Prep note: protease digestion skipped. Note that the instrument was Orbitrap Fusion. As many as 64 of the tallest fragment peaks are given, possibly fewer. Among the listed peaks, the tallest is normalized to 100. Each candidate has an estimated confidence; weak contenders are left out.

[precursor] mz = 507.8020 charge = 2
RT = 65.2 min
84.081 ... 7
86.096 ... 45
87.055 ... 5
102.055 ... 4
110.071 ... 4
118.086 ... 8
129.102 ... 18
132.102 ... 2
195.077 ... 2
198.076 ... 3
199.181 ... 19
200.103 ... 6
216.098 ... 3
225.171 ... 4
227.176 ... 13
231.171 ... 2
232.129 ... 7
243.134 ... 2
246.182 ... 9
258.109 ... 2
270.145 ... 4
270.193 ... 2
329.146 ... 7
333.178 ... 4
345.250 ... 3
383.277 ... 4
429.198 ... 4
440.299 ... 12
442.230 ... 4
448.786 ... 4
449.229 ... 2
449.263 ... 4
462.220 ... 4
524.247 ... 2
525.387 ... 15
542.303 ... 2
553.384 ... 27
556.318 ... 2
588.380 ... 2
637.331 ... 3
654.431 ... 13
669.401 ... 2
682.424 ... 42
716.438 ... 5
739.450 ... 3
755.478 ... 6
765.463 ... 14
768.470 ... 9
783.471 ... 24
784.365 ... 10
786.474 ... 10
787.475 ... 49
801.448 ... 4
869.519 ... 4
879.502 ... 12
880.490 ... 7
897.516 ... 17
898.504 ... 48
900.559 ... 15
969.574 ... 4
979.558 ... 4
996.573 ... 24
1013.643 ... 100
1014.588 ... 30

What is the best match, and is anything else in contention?
- RLLGLETNV (prob. 95%)

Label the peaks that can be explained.
imm. L/I = 86.096 | imm. N = 87.055 | imm. E = 102.055 | y1 = 118.086 | y2 = 232.129 | b2 = 270.193 | y3 = 333.178 | b3 = 383.277 | b4 = 440.299 | b8^2+ = 449.263 | y4 = 462.220 | a5 = 525.387 | b5 = 553.384 | a6 = 654.431 | b6 = 682.424 | a7 = 755.478 | b7-H2O = 765.463 | b7 = 783.471 | a8 = 869.519 | b8-H2O = 879.502 | b8-NH3 = 880.490 | b8 = 897.516